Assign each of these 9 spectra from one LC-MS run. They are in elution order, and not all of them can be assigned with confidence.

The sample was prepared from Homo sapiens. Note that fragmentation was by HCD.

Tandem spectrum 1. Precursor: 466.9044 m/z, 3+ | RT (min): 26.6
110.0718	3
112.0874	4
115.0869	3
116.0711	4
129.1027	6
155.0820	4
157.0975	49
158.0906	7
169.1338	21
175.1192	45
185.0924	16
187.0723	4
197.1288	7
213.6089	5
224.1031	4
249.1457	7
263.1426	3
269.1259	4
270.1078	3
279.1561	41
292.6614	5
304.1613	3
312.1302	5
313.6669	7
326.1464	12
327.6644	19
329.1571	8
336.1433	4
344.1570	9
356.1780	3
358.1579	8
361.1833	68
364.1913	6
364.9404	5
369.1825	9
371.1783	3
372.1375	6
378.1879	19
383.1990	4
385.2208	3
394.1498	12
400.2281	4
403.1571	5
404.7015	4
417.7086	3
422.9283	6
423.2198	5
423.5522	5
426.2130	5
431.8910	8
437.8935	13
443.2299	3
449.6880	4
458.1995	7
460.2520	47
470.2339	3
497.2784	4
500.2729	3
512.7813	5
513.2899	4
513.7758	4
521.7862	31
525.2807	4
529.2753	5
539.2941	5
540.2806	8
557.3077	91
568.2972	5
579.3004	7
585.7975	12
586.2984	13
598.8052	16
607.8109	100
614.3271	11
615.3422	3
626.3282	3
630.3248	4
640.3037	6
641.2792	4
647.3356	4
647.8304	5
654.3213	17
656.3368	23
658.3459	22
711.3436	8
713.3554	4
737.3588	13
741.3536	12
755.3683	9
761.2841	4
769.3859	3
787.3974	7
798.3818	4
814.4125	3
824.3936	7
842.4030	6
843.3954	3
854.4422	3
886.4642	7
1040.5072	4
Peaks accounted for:
175.12	y1 +R
304.16	y2 +E
361.18	y3 +G
460.25	y4 +V
557.31	y5 +P
279.16	y5^2
787.40	y7 +ET
886.46	y8 +V
521.79	y9^2 +R
579.30	y10^2 +D
607.81	y11^2 +G
656.34	y12^2 +P
437.89	y12^3
185.09	b2 +SP
741.35	b7
371.18	b7^2
842.40	b8 +T
470.23	b9^2 +P
158.09	y1-NH3
344.16	y3-NH3
443.23	y4-NH3
539.29	y5-H2O
540.28	y5-NH3
769.39	y7-H2O
512.78	y9-H2O^2
598.81	y11-H2O^2
647.34	y12-H2O^2
647.83	y12-NH3^2
224.10	b3-H2O
824.39	b8-H2O
157.10	a2
713.36	a7
155.08	internal PG
169.13	internal PV-CO
187.07	internal GE
197.13	internal PV
270.11	internal PGD
329.16	internal GDR
385.22	internal RVE
426.21	internal PGDR
525.28	internal PGDRV
654.32	internal PGDRVE
112.09	R-NH3 immonium
Likeliest peptide: SPGDRVETPVGER, 99%
Elemental formula: C57H95N19O22

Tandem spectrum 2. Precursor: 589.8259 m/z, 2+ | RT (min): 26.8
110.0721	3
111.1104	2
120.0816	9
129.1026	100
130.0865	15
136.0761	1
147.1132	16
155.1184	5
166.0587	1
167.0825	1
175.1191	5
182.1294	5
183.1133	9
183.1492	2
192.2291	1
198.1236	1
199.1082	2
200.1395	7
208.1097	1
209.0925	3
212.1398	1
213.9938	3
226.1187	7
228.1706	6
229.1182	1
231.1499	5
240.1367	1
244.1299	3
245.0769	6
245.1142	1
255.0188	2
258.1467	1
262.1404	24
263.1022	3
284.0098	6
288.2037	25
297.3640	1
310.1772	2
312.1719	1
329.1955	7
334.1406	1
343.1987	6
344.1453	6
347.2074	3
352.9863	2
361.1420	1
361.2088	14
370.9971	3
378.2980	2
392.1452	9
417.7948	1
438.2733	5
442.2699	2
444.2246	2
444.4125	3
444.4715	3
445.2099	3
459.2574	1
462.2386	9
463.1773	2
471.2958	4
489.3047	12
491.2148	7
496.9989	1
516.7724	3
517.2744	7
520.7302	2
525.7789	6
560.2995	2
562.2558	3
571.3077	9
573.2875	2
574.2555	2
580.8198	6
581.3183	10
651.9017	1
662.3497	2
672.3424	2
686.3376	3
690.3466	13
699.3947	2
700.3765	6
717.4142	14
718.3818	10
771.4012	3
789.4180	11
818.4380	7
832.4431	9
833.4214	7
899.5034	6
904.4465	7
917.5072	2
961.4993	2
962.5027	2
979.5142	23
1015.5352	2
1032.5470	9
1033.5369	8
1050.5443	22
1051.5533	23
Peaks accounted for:
147.11	y1 +K
262.14	y2 +D
361.21	y3 +V
489.30	y4 +K
717.41	y6 +EV
832.44	y7 +D
979.51	y8 +F
1050.54	y9 +A
525.78	y9^2
200.14	b2 +KA
347.21	b3 +F
462.24	b4 +D
690.35	b6 +EV
818.44	b7 +K
917.51	b8 +V
459.26	b8^2
1032.55	b9 +D
516.77	b9^2
129.10	y1-H2O
130.09	y1-NH3
244.13	y2-H2O
245.11	y2-NH3
343.20	y3-H2O
471.30	y4-H2O
961.50	y8-H2O
182.13	b2-H2O
183.11	b2-NH3
329.20	b3-H2O
444.22	b4-H2O
445.21	b4-NH3
574.26	b5-NH3
672.34	b6-H2O
899.50	b8-H2O
662.35	a6
580.82	p-H2O^2
581.32	p-NH3^2
228.17	internal VK
229.12	internal EV
245.08	internal DE
263.10	internal FD
334.14	internal AFD
344.15	internal DEV
392.15	internal FDE
442.27	internal VKVD
491.21	internal FDEV
120.08	F immonium
962.50	y8-H2O+i
1051.55	y9+i
Likeliest peptide: KAFDEVKVDK, 99%
Elemental formula: C53H87N13O17

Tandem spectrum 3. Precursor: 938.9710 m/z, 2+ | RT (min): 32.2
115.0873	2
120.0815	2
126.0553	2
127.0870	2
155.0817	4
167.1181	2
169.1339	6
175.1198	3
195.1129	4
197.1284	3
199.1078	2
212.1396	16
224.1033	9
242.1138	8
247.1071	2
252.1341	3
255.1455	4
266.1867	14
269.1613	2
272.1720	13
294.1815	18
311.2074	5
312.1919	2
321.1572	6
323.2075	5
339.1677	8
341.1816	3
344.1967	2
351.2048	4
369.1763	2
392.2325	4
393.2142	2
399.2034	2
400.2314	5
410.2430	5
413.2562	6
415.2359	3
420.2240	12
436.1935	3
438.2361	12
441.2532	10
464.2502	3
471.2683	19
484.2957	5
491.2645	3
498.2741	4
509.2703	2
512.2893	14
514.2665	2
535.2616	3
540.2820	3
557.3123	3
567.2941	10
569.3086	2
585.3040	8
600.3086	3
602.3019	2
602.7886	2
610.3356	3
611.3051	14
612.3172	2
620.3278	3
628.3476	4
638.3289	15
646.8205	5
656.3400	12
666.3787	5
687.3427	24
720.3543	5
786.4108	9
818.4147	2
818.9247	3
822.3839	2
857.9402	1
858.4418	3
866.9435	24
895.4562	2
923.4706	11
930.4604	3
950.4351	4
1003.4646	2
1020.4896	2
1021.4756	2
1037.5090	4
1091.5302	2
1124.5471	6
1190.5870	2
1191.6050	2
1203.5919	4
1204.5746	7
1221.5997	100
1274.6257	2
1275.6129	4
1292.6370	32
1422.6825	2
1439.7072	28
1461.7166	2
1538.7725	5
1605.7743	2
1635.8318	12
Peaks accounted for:
175.12	y1 +R
272.17	y2 +P
400.23	y3 +Q
471.27	y4 +A
600.31	y5 +E
687.34	y6 +S
786.41	y7 +V
923.47	y8 +H
1037.51	y9 +N
1124.55	y10 +S
1221.60	y11 +P
611.31	y11^2
1292.64	y12 +A
646.82	y12^2
1439.71	y13 +F
720.35	y13^2
1538.77	y14 +V
1635.83	y15 +P
818.41	y15^2
866.94	y16^2 +P
895.46	y17^2 +G
242.11	b3 +SGP
339.17	b4 +P
438.24	b5 +V
585.30	b6 +F
656.34	b7 +A
1091.53	b11
1190.59	b12 +V
1605.77	b16
255.15	y2-NH3
1020.49	y9-NH3
1203.59	y11-H2O
1204.57	y11-NH3
602.30	y11-H2O^2
602.79	y11-NH3^2
1274.63	y12-H2O
1275.61	y12-NH3
1422.68	y13-NH3
857.94	y16-H2O^2
224.10	b3-H2O
321.16	b4-H2O
420.22	b5-H2O
567.29	b6-H2O
638.33	b7-H2O
410.24	a5
557.31	a6
628.35	a7
930.46	p-NH3^2
127.09	internal GP-CO
155.08	internal GP
167.12	internal PP-CO
169.13	internal PV-CO
195.11	internal PP
197.13	internal PV
252.13	internal GPP
294.18	internal PPV
344.20	internal PVF
351.20	internal GPPV
415.24	internal PVFA
436.19	internal PSNH
441.25	internal PPVF
512.29	internal PPVFA
535.26	internal PSNHV
120.08	F immonium
Likeliest peptide: SGPPVFAPSNHVSEAQPR, 99%
Elemental formula: C82H125N25O26

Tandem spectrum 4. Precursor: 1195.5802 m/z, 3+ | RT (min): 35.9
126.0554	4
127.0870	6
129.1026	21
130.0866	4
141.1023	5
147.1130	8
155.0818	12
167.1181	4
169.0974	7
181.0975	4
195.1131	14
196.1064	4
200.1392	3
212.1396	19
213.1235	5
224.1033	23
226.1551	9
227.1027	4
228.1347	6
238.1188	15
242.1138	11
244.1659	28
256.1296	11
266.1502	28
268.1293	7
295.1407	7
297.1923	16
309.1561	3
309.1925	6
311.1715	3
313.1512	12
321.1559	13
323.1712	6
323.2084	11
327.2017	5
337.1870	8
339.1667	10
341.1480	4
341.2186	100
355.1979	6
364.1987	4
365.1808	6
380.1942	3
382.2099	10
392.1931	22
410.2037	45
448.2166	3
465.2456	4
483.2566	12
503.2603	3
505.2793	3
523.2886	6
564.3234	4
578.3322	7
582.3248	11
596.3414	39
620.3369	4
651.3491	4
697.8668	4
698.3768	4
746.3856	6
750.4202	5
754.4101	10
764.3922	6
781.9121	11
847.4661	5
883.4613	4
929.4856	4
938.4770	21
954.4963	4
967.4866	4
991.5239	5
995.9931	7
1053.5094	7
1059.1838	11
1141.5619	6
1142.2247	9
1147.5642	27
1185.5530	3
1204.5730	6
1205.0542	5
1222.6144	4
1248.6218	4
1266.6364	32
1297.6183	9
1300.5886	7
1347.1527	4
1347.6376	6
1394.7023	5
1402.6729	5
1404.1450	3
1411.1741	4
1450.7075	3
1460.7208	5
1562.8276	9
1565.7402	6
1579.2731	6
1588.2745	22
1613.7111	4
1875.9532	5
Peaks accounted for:
147.11	y1 +K
244.17	y2 +P
341.22	y3 +P
596.34	y6 +PGT
754.41	y8 +GT
883.46	y9 +E
954.50	y10 +A
1266.64	y13 +PSQ
697.87	y14^2 +K
1562.83	y16 +PA
781.91	y16^2
1875.95	y19 +SPE
938.48	y19^2
995.99	y20^2 +D
1053.51	y21^2 +D
1204.57	y24^2 +NGM
1297.62	y26^2 +SV
1347.15	y27^2 +V
1411.17	y28^2 +Q
1460.72	y29^2 +V
1588.27	y32^2 +PGT
1147.56	y35^3 +PPA
242.11	b3 +SGP
339.17	b4 +P
410.20	b5 +A
764.39	b9
991.52	b11 +QV
129.10	y1-H2O
130.09	y1-NH3
226.16	y2-H2O
323.21	y3-H2O
213.12	y4-NH3^2
578.33	y6-H2O
1248.62	y13-H2O
929.49	y19-H2O^2
1402.67	y28-NH3^2
1579.27	y32-H2O^2
224.10	b3-H2O
321.16	b4-H2O
392.19	b5-H2O
746.39	b9-H2O
311.17	a4
382.21	a5
127.09	internal GP-CO
141.10	internal PA-CO
155.08	internal GP
167.12	internal PP-CO
169.10	internal PA
195.11	internal PP
200.14	internal AK
227.10	internal PE
228.13	internal VQ
238.12	internal PGT-H2O
256.13	internal PGT
266.15	internal PPA
295.14	internal PSQ-H2O
297.19	internal PAK
313.15	internal PSQ
323.17	internal GPPA
327.20	internal VQV
355.20	internal PGTV
483.26	internal PGTVQ
523.29	internal PEPAK
582.32	internal PGTVQV
Likeliest peptide: SGPPAPGTVQVSVNGMDDSPEPAKPSQAEGTPGTPPK, 99%
Elemental formula: C152H242N42O56S

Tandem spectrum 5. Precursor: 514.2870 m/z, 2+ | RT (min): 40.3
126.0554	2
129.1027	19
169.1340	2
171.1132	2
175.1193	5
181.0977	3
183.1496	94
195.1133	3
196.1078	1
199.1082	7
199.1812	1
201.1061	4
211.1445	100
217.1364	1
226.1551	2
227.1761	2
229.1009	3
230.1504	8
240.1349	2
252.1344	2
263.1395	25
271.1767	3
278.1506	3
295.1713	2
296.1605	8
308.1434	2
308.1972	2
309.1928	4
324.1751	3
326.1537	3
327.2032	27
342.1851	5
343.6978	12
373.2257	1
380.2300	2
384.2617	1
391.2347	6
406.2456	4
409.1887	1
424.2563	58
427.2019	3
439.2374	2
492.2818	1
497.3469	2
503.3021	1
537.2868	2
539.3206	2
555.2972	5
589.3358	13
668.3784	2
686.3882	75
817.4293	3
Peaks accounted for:
263.14	y2 +PF
391.23	y3 +K
492.28	y4 +T
589.34	y5 +P
295.17	y5^2
686.39	y6 +P
343.70	y6^2
817.43	y7 +M
211.14	b2 +PL
342.19	b3 +M
439.24	b4 +P
373.23	y3-H2O
668.38	y6-H2O
324.18	b3-H2O
183.15	a2
171.11	internal PT-CO
181.10	internal PT-H2O
195.11	internal PP
199.11	internal PT
201.11	internal MP-CO
226.16	internal KP
229.10	internal MP
230.15	internal TK
278.15	internal PPT-H2O
296.16	internal PPT
309.19	internal PTK-H2O
326.15	internal MPP
327.20	internal PTK
424.26	internal PPTK
427.20	internal MPPT
Likeliest peptide: PLMPPTKPF, 99%
Elemental formula: C50H78N10O11S

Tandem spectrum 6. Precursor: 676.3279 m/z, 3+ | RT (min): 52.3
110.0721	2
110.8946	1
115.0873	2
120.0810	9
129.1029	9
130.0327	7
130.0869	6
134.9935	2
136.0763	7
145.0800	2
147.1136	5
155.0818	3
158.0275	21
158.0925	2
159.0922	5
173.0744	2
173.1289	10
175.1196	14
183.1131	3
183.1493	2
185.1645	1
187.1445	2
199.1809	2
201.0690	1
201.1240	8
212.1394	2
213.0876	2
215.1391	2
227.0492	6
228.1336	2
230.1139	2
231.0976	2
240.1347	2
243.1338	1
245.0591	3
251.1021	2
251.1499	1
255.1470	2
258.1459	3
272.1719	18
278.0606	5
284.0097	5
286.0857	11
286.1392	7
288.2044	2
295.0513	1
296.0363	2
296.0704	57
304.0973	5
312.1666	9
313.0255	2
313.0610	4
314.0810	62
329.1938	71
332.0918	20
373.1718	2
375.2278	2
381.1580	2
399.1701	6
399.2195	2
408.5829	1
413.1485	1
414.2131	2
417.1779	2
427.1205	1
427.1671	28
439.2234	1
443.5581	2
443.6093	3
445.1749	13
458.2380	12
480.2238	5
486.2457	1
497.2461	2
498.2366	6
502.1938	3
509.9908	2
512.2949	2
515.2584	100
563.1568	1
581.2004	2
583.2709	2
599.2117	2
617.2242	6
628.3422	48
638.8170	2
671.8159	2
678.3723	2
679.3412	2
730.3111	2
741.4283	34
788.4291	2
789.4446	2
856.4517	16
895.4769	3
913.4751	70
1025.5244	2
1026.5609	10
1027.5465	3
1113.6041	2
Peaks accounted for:
175.12	y1 +R
272.17	y2 +P
329.19	y3 +G
458.24	y4 +E
515.26	y5 +G
628.34	y6 +L
741.43	y7 +L
856.45	y8 +D
913.48	y9 +G
1026.56	y10 +L
158.09	y1-NH3
255.15	y2-NH3
312.17	y3-NH3
497.25	y5-H2O
498.24	y5-NH3
155.08	internal GP
173.13	internal SL-CO
183.11	internal SL-H2O
201.12	internal SL
240.13	internal SLG-H2O
258.15	internal SLG
286.14	internal LGD
373.17	internal SLGD
110.07	H immonium
120.08	F immonium
Likeliest peptide: QFHPRC[Carbamidomethyl]SSLGDLLGEGPR isolated at M+1, 50%; Q[Deamidated]FHPRC[Carbamidomethyl]SSLGDLLGEGPR, 40%

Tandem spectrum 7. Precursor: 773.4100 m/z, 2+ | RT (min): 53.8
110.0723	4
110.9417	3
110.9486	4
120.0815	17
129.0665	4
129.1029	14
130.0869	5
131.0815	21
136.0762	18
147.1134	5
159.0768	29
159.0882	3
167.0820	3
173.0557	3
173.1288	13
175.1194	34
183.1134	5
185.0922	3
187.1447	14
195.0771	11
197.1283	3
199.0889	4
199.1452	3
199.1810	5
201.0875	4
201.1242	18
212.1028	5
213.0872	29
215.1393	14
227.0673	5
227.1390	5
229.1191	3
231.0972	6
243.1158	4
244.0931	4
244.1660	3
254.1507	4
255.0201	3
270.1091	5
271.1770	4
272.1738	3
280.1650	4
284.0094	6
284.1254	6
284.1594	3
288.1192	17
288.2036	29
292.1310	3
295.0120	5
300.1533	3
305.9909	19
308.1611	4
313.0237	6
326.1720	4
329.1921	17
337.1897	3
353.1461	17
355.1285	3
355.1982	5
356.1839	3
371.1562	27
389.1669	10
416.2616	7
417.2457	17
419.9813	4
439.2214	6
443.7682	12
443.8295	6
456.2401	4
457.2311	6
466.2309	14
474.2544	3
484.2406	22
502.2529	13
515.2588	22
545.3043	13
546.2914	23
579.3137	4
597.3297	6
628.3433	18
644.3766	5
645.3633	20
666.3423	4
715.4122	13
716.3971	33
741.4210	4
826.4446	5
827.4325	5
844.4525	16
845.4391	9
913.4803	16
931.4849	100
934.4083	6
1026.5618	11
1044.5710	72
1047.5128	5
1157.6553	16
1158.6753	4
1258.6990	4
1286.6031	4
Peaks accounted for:
175.12	y1 +R
288.20	y2 +L
417.25	y3 +Q[Deamidated]
546.29	y4 +E
645.36	y5 +V
716.40	y6 +A
844.45	y7 +Q
931.48	y8 +S
1044.57	y9 +L
1157.66	y10 +L
1258.70	y11 +T
159.08	b2 +SA
288.12	b3 +E
389.17	b4 +T
502.25	b5 +L
271.18	y2-NH3
826.44	y7-H2O
827.43	y7-NH3
913.48	y8-H2O
1026.56	y9-H2O
270.11	b3-H2O
371.16	b4-H2O
484.24	b5-H2O
597.33	b6-H2O
131.08	a2
474.25	a5
173.13	internal LS-CO
183.11	internal LS-H2O
187.14	internal TL-CO
197.13	internal TL-H2O
201.09	internal AE
201.12	internal LS
213.09	internal ET-H2O
215.14	internal TL
229.12	internal VE
231.10	internal ET
300.15	internal AVE
Likeliest peptide: SAETLLSQAVEQ[Deamidated]LR, 55%; SAETLLSQ[Deamidated]AVEQLR, 45%

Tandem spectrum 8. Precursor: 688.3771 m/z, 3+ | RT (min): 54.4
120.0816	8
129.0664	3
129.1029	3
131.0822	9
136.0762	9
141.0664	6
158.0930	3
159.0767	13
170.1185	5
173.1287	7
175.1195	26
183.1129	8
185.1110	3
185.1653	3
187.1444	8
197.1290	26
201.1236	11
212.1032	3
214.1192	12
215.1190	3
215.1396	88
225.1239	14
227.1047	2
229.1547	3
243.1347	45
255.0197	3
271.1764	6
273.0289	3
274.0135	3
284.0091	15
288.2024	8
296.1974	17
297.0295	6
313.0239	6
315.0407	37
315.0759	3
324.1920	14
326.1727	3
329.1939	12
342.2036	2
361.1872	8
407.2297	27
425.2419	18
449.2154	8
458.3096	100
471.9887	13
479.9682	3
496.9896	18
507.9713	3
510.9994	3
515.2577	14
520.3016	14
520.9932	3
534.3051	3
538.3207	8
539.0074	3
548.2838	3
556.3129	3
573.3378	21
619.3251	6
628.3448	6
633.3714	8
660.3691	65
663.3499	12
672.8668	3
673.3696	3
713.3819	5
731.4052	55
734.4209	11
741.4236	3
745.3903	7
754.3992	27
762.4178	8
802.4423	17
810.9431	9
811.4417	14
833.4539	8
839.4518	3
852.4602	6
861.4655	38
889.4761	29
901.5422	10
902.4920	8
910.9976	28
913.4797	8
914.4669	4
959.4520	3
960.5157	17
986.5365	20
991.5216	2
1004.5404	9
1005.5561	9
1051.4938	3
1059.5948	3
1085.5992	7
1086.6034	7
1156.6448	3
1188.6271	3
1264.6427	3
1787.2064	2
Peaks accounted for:
175.12	y1 +R
288.20	y2 +L
458.31	y4 +GL
573.34	y5 +D
660.37	y6 +S
731.41	y7 +A
802.44	y8 +A
889.48	y9 +S
960.52	y10 +A
1188.63	y12 +EV
141.07	b1 +[Carbamyl]-P
158.09	y1-NH3
271.18	y2-NH3
556.31	y5-NH3
1086.60	b9-NH3
214.12	a2
Likeliest peptide: [Carbamyl]-PTRVHLKEVASAASDGLLR, 90%
Elemental formula: C88H151N29O28

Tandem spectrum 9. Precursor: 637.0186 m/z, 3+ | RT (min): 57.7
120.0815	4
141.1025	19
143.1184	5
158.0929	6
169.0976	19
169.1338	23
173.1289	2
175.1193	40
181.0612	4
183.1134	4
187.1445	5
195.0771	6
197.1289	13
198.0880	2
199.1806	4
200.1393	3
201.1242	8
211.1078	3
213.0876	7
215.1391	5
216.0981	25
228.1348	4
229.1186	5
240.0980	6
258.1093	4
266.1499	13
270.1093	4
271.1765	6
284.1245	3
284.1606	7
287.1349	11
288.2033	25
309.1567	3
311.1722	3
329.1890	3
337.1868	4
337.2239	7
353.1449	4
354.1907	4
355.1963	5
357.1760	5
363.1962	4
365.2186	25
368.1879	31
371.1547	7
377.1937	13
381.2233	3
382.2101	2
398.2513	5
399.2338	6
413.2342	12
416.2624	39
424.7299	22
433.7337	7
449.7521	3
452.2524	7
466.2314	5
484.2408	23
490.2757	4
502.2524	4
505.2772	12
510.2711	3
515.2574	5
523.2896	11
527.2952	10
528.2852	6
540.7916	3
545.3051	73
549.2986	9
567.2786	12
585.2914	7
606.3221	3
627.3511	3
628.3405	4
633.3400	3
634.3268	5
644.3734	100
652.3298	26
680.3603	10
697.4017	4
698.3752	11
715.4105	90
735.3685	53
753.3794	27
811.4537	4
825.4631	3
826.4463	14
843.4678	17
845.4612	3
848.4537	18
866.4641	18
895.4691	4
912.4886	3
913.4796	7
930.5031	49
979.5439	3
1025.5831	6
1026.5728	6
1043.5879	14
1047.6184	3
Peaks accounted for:
175.12	y1 +R
288.20	y2 +L
416.26	y3 +Q
545.31	y4 +E
644.37	y5 +V
715.41	y6 +A
843.47	y7 +Q
930.50	y8 +S
1043.59	y9 +L
169.10	b2 +PA
266.15	b3 +P
365.22	b4 +V
452.25	b5 +S
523.29	b6 +A
652.33	b7 +E
753.38	b8 +T
866.46	b9 +L
979.54	b10 +L
158.09	y1-NH3
271.18	y2-NH3
398.25	y3-H2O
399.23	y3-NH3
527.30	y4-H2O
627.35	y5-NH3
697.40	y6-H2O
825.46	y7-H2O
826.45	y7-NH3
413.23	y7-H2O^2
912.49	y8-H2O
913.48	y8-NH3
1025.58	y9-H2O
505.28	b6-H2O
634.33	b7-H2O
735.37	b8-H2O
848.45	b9-H2O
141.10	a2
337.22	a4
169.13	internal PV-CO
173.13	internal LS-CO
183.11	internal LS-H2O
187.14	internal TL-CO
197.13	internal PV
198.09	internal SQ-H2O
201.12	internal LS
211.11	internal VE-H2O
215.14	internal TL
216.10	internal SQ
229.12	internal VE
240.10	internal EQ-H2O
258.11	internal EQ
284.16	internal PVS
287.13	internal SQA
355.20	internal APVS
357.18	internal VEQ
484.24	internal PVSAE
585.29	internal PVSAET
Likeliest peptide: PAPVSAETLLSQAVEQLR, 99%
Elemental formula: C83H141N23O28